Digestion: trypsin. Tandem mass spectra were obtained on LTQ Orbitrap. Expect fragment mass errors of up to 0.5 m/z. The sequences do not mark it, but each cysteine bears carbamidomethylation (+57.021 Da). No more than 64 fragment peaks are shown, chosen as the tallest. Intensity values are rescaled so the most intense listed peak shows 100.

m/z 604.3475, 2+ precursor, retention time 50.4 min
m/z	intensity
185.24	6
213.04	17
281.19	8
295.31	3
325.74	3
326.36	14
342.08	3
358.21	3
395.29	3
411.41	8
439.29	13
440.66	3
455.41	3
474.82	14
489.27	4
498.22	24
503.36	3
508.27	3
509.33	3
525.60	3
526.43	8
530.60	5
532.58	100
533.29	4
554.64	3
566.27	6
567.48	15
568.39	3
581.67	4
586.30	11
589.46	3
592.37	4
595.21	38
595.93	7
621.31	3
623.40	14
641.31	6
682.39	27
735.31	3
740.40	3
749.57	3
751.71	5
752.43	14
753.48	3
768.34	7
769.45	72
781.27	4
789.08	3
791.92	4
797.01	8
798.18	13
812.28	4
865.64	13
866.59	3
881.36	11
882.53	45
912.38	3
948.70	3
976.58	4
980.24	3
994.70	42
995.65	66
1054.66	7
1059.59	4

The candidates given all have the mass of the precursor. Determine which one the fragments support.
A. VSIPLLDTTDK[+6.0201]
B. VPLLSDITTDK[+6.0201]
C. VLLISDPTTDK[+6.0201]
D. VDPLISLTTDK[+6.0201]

It's C: VLLISDPTTDK[+6.0201]. Count the b and y ions that match: 2 for A, 1 for B, 13 for C and 1 for D.

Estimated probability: 99%
Fragment matches: 185.24 a2 | 213.04 b2 | 326.36 b3 | 411.41 a4 | 439.29 b4 | 498.22 y9++ | 526.43 b5 | 567.48 y5 | 568.39 y5 isotope | 595.21 precursor-H2O++ | 623.40 b6-H2O | 682.39 y6 | 752.43 y7-NH3 | 753.48 y7-NH3 isotope | 769.45 y7 | 882.53 y8 | 995.65 y9